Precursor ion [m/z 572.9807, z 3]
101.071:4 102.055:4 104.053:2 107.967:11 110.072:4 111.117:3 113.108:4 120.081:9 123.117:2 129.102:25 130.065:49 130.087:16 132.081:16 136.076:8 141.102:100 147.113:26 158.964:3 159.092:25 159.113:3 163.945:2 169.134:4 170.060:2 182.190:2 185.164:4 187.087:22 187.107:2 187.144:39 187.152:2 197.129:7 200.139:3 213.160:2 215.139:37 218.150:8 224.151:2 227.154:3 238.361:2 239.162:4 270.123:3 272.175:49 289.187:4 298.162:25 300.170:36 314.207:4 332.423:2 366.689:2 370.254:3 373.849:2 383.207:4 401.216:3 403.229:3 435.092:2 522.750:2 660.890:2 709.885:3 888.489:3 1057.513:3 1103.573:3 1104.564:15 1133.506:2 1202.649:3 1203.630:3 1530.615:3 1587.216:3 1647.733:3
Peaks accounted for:
| m/z | ion |
|---|---|
| 147.113 | y1 |
| 218.150 | y2 |
| 289.187 | y3 |
| 403.229 | y4 |
| 888.489 | y8 |
| 1104.564 | y10 |
| 1203.630 | y11 |
| 300.170 | b2 |
| 401.216 | b3 |
| 129.102 | y1-18 |
| 130.087 | y1-17 |
| 200.139 | y2-18 |
| 383.207 | b3-18 |
| 272.175 | a2 |
| 314.207 | internal-TLV |
| 102.055 | imm(E) |
| 159.092 | imm(W) |
Proposed sequence: LWTLVSEQ(+0.98)TRVNAAK - 0.85; or LWTLVSEQTRVN(+0.98)AAK - 0.15
PTMs: deamidation on Q8 | Monoisotopic mass: 1715.9206 Da | Precursor error: -0.2 ppm | Intensity explained: 35% | Bonds covered: 9 of 14 | Source protein: Large ribosomal subunit protein uL15 (RPL27A, P46776) | Residues: 78-92 | Observed mass: 1715.920 Da | Stretches of unproven order: L1-W2, S6-E7, Q8-V11

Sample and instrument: The sample was prepared from Homo sapiens. Sample details: material: cells; method: Q Exactive LC-MS/MS. The technique used to fragment the peptides was HCD.